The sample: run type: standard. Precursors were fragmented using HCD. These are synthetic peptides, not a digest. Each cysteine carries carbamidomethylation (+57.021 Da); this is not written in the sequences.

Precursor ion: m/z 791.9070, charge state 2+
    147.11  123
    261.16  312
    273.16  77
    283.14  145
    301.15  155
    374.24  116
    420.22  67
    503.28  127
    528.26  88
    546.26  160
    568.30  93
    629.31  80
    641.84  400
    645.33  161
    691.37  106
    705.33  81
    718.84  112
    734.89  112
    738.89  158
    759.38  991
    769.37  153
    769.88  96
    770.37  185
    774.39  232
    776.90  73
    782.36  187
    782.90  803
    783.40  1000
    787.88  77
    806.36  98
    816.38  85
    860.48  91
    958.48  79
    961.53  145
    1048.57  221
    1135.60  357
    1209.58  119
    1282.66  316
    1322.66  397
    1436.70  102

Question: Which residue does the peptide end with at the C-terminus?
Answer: That is lysine (K).

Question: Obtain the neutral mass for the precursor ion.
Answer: Take the m/z, subtract 1.00728, multiply what remains by 2, and you get 1581.799 Da.

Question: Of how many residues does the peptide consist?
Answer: A total of 15 residues.

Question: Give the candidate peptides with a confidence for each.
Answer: GGSVFSSTTQKEINK (99%)

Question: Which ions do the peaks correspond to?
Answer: 147.11 [y1] | 261.16 [y2] | 374.24 [y3] | 503.28 [y4] | 860.48 [y7] | 961.53 [y8] | 1048.57 [y9] | 1135.60 [y10] | 568.30 [y10^2+] | 1282.66 [y11] | 641.84 [y11^2+] | 691.37 [y12^2+] | 734.89 [y13^2+] | 301.15 [b4] | 1209.58 [b12] | 1322.66 [b13] | 1436.70 [b14] | 283.14 [b4-H2O] | 705.33 [b8-H2O] | 806.36 [b9-H2O] | 273.16 [a4] | 782.90 [precursor-H2O^2+] | 783.40 [precursor-NH3^2+]

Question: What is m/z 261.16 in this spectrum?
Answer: The m/z 261.16 peak is y2, meaning the last 2 residues (NK), charge 1+.

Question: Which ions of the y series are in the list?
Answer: y1, y2, y3, y4, y7, y8, y9, y10, y11, y12 and y13.

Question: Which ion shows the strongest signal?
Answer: That's precursor-NH3^2+ at m/z 783.40, in other words the whole peptide after loss of ammonia.

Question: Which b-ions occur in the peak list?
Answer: b4, b12, b13 and b14.